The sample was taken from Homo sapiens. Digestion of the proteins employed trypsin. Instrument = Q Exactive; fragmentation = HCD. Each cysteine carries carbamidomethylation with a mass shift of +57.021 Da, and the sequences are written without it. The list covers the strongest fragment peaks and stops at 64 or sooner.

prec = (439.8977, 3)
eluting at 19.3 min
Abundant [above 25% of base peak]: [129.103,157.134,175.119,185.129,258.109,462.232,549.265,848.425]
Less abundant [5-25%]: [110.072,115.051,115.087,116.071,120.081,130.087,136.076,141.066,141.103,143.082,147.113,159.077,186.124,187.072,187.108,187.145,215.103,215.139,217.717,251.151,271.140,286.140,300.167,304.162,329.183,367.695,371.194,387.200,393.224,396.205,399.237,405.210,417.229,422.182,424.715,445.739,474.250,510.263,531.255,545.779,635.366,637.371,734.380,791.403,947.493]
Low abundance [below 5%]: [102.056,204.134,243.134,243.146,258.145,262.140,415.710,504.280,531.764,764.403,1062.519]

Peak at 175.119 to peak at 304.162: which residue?
The match is glutamate (E): gap 129.043, residue mass 129.043.

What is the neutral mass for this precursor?
1316.671 Da, which is the difference m/z − 1.00728 multiplied by 3.

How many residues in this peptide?
Length: 12 residues.

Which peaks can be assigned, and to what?
y1 +R at 175.119, y2 +E at 304.162, y3 +T at 405.210, y4 +G at 462.232, y5 +S at 549.265, y6 +K[GG] at 791.403, y6^2+ at 396.205, y7 +G at 848.425, y7^2+ at 424.715, y8 +V at 947.493, y8^2+ at 474.250, y9 +D at 1062.519, y9^2+ at 531.764, b2 +LA at 185.129, b4 +AD at 371.194, y3-H2O at 387.200, y5-H2O at 531.255, y7-H2O^2+ at 415.710, a2 at 157.134, internal AA-CO at 115.087, internal GT-H2O at 141.066, internal AA at 143.082, internal GT at 159.077, internal AD at 187.072, internal DV-CO at 187.108, internal DV at 215.103, internal AAD at 258.109, internal ADV at 286.140, internal GK[GG] at 300.167, internal VGK[GG] at 399.237, immonium E at 102.056

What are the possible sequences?
LAADVGK[GG]SGTER 99%

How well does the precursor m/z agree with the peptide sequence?
With a calculated m/z of 439.8968, the error comes to +2.1 ppm.